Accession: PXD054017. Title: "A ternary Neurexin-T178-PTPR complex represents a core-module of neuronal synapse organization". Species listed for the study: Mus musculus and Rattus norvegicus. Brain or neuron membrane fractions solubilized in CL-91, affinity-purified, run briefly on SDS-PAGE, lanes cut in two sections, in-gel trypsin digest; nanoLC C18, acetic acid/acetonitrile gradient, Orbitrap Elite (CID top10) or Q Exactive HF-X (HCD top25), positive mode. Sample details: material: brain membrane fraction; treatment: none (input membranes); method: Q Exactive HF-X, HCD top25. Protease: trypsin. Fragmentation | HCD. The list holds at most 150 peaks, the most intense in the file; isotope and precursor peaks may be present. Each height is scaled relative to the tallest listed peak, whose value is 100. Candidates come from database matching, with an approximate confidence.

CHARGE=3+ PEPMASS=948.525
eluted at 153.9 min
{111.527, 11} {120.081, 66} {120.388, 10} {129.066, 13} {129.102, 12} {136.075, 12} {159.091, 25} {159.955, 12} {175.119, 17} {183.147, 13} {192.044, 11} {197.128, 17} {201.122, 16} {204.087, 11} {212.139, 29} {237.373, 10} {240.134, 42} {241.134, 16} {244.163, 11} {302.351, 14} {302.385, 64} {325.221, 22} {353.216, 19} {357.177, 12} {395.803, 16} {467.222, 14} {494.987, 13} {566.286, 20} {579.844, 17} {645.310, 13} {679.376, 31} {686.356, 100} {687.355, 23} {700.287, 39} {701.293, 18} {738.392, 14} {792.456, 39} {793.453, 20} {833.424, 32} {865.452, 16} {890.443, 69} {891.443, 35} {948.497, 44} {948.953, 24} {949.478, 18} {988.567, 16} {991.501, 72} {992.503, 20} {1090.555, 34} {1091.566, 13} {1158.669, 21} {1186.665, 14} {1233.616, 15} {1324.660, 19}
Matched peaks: 175.119 [y1] | 686.356 [y7] | 833.424 [y8] | 890.443 [y9] | 991.501 [y10] | 1090.555 [y11] | 1324.660 [y13] | 201.122 [b2] | 467.222 [b4] | 566.286 [b5] | 679.376 [b6] | 792.456 [b7] | 988.567 [b9] | 1158.669 [b11] | 579.844 [b11++] | 129.066 [int GA] | 197.128 [int PV] | 120.081 [imm(F)] | 687.355 [y7 M+1] | 793.453 [b7 M+1] | 891.443 [y9 M+1] | 992.503 [y10 M+1] | 1091.566 [y11 M+1]
Candidate: ISHEVLLPVLGFLTSFVTGFPSGAQAR, probability 99%
Chemical formula: C133H207N33O36 | Matched intensity: 55% | Bonds covered: 14 of 26 | Species: Mus musculus | Residues whose order the peaks leave open: I1-S2, H3-E4, P8-V9, L10-G11, F12-T14, S15-F16, P21-A26